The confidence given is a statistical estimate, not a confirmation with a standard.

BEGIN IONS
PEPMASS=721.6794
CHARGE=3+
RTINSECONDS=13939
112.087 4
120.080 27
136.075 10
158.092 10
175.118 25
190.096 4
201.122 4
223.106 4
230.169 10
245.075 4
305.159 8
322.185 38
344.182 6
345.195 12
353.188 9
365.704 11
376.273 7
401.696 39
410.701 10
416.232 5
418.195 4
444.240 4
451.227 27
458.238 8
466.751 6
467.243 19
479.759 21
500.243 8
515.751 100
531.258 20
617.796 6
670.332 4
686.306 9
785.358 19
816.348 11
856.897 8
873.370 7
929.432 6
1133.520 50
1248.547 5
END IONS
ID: [+229.1629]-DADRDLN[+0.9840]GFLSYDEFR
Confidence: firm
Mods: a TMT 6/10/11-plex tag on the N-terminus and deamidation on N7 | Theoretical neutral mass: 2162.0119 Da | Mass error: +2.1 ppm | Explained intensity: 80% | Bonds covered: 12 of 15 | Protein: Dynein 18 kDa light chain, flagellar outer arm (Q39584) | Species: Chlamydomonas reinhardtii
Interpreted peaks: 175.118 y(1), 322.185 y(2), 451.227 y(3), 816.348 y(6), 929.432 y(7), 1133.520 y(9), 1248.547 y(10), 345.195 b(1), 416.232 b(2), 531.258 b(3), 344.182 b(4)++, 401.696 b(5)++, 458.238 b(6)++, 515.751 b(7)++, 617.796 b(9)++, 856.897 b(13)++, 158.092 y(1)-NH3, 305.159 y(2)-NH3, 670.332 b(4)-NH3, 785.358 b(5)-NH3, 201.122 internal LS, 245.075 internal DE, 500.243 internal DRDL, 112.087 immonium R-NH3, 120.080 immonium F, 136.075 immonium Y, 230.169 tag ion

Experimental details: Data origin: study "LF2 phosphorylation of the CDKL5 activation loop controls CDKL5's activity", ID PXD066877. The sample originates from Chlamydomonas reinhardtii. Enzymatic digestion was performed using trypsin. Fragmentation: HCD.